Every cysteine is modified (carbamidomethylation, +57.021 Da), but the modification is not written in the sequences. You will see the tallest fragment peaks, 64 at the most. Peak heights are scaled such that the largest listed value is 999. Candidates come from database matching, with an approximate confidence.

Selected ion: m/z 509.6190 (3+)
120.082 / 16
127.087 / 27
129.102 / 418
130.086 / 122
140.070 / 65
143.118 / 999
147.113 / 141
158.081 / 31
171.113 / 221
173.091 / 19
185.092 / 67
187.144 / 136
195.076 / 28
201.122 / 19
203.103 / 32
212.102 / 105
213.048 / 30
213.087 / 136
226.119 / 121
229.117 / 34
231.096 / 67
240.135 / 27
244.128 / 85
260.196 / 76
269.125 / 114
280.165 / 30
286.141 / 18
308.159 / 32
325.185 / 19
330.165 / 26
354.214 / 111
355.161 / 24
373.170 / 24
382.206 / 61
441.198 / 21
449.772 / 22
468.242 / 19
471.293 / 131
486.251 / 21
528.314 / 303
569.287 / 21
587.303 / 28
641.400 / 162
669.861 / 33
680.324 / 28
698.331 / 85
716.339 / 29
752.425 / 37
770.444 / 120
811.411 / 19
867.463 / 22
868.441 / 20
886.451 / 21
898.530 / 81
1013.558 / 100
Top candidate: AVETLDKQ[Deamidated]IGPNIK
Probability correct: 70%
Could also be: AVETLDKQ[Deamidated]IGPNLK (prob. 30%)
Mass alone cannot separate the I and L versions.
Fragment matches (best match):
129.102  y1-H2O+
130.086  y1-NH3+
143.118  a2+
147.113  y1+
171.113  b2+
201.122  internal VE-CO
203.103  internal ET-CO
212.102  internal PN
213.087  internal ET-H2O
229.117  internal VE
231.096  internal ET
244.128  internal DK
260.196  y2+
269.125  internal GPN
325.185  internal PNI
330.165  internal VET
373.170  internal DKQ[Deamidated]
382.206  internal IGPN
449.772  y8++
471.293  y4+
528.314  y5+
641.400  y6+
669.861  y12-H2O++
770.444  y7+
868.441  b8-H2O+
886.451  b8+
898.530  y8+
1013.558  y9+

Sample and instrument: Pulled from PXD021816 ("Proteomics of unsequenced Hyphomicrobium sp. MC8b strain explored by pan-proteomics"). The sample was sourced from Hyphomicrobium sp. MC8b. Recorded for this sample: strain: MC8b; material: cells; medium: mineral minimal medium; time: exponential phase; genome: PRJEB40967. Digestion enzyme: trypsin. Acquired on Q Exactive HF.